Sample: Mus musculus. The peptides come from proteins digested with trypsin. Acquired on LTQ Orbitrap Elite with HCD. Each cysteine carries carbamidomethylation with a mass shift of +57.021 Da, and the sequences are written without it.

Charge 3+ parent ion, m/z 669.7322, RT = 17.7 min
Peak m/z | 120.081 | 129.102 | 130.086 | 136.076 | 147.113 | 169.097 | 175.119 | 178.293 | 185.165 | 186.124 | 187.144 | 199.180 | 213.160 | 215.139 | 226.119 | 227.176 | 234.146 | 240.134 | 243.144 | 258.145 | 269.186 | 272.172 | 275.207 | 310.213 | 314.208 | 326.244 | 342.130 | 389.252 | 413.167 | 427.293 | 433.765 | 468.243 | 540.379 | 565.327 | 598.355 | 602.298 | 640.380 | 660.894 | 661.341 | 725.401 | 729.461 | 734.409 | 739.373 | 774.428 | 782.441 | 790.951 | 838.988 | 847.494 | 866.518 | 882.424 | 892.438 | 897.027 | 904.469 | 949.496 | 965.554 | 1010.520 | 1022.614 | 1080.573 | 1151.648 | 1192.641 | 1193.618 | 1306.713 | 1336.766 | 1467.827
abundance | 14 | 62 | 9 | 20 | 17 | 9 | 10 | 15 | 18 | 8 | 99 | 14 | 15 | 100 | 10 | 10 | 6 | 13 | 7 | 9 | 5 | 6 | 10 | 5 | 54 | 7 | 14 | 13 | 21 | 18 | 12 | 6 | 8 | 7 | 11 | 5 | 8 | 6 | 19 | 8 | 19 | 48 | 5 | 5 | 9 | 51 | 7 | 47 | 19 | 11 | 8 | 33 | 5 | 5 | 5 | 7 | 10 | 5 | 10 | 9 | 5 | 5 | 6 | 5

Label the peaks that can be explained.
y1 at 147.113, y2 at 275.207, y3 at 389.252, y7 at 729.461, y8 at 866.518, y8 2+ at 433.765, y10 at 1022.614, y11 at 1151.648, y12 2+ at 640.380, y13 at 1336.766, y14 at 1467.827, y14 2+ at 734.409, y15 2+ at 790.951, y16 2+ at 847.494, y16 3+ at 565.327, y17 2+ at 897.027, y17 3+ at 598.355, b2 at 215.139, b3 at 314.208, b4 at 427.293, b5 at 540.379, y1-H2O at 129.102, y1-NH3 at 130.086, y14-H2O 2+ at 725.401, y15-NH3 2+ at 782.441, y16-NH3 2+ at 838.988, a2 at 187.144, internal LV-CO at 185.165, internal GK at 186.124, internal LL-CO at 199.180, internal LV at 213.160, internal LL at 227.176, internal KE-H2O at 240.134, internal NK at 243.144, internal KE at 258.145, internal LVL at 326.244

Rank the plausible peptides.
TLVLLMGKEGVHGGLINKK
Probability: 0.99
Also possible: -